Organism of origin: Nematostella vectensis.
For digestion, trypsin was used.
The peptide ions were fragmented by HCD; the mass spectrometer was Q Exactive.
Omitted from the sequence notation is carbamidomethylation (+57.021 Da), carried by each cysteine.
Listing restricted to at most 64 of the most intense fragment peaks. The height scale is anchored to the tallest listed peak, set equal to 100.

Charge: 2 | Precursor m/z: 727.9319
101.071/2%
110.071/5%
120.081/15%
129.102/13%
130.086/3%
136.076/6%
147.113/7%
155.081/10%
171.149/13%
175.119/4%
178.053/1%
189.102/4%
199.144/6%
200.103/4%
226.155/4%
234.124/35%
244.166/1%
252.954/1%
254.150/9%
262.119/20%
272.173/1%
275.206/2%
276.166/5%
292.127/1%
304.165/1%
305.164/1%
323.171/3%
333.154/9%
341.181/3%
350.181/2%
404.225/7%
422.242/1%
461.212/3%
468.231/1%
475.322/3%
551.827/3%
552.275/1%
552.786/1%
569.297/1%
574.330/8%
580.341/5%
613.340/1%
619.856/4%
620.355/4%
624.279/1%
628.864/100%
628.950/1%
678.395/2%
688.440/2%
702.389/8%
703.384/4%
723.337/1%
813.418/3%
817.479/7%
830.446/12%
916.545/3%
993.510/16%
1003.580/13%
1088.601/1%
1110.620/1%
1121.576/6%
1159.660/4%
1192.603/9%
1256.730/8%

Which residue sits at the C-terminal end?
Lysine (K).

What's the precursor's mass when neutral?
Mass (neutral) 1453.849 Da, computed as (m/z − 1.00728) × 2.

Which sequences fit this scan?
VVPGVSVENVSLKK, probability 99%

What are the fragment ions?
129.10: y1-18, 130.09: y1-17, 147.11: y1, 155.08: internal PG, 171.15: a2, 199.14: b2, 254.15: internal VPG, 275.21: y2, 341.18: internal PGVS, 475.32: y4, 551.83: y10^2+, 569.30: internal PGVSVE, 580.34: y11^2+, 619.86: y12-18^2+, 620.36: y12-17^2+, 628.86: y12^2+, 678.40: y13^2+, 688.44: y6, 817.48: y7, 916.55: y8, 1003.58: y9, 1159.66: y11, 1256.73: y12

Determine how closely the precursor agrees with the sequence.
The error is -0.8 ppm, given a calculated m/z of 727.9325.

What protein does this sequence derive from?
Apoptosis-inducing factor 1, mitochondrial (NEMVEDRAFT_v1g79630, A7RFR9), residues 254 to 267.

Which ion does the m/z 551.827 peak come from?
It is y10^2+ at m/z 551.827: the last 10 residues (VSVENVSLKK), charge 2+.